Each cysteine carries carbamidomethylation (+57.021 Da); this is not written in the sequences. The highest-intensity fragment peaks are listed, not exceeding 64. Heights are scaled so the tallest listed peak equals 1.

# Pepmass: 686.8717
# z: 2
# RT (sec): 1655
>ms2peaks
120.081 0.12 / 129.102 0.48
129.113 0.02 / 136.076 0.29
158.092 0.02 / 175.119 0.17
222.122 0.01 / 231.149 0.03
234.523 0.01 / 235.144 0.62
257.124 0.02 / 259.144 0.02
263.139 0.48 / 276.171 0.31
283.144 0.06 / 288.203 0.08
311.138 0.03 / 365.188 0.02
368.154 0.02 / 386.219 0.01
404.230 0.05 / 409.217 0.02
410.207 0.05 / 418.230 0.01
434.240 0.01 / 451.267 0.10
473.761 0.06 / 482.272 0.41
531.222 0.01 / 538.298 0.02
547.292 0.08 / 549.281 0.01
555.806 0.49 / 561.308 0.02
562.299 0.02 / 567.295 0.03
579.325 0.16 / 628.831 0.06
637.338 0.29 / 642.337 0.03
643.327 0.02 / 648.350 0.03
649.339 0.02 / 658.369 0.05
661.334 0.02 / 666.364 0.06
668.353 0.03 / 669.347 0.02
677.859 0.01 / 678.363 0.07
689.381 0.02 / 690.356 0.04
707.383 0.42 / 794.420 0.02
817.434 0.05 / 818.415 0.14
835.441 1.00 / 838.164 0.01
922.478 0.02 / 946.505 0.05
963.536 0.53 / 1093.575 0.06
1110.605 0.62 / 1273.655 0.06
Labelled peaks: 175.119 is y1, 288.203 is y2, 451.267 is y3, 579.325 is y4, 707.383 is y5, 835.441 is y6, 963.536 is y7, 482.272 is y7²⁺, 1110.605 is y8, 555.806 is y8²⁺, 637.338 is y9²⁺, 263.139 is b2, 410.207 is b3, 538.298 is b4, 666.364 is b5, 794.420 is b6, 922.478 is b7, 158.092 is y1-NH3, 434.240 is y3-NH3, 562.299 is y4-NH3, 690.356 is y5-NH3, 818.415 is y6-NH3, 946.505 is y7-NH3, 473.761 is y7-NH3²⁺, 1093.575 is y8-NH3, 547.292 is y8-NH3²⁺, 628.831 is y9-NH3²⁺, 648.350 is b5-H2O, 649.339 is b5-NH3, 235.144 is a2, 678.363 is precursor-NH3²⁺, 257.124 is internal QQ, 276.171 is internal FK, 283.144 is internal YF-CO, 311.138 is internal YF, 404.230 is internal FKQ, 567.295 is internal YFKQ, 120.081 is imm F, 129.113 is imm R, 136.076 is imm Y
Putative IDs:
1. VYFKQQQYLR [99%]
Modified residues: none
Molecular formula: C65H97N17O16
Mass error: -0.8 ppm
Share of listed intensity explained: 88%
Neutral mass: 1371.729 Da

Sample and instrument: Sample details: run type: standard. Fragment ions were generated by HCD. Sample: chemically synthesised peptides.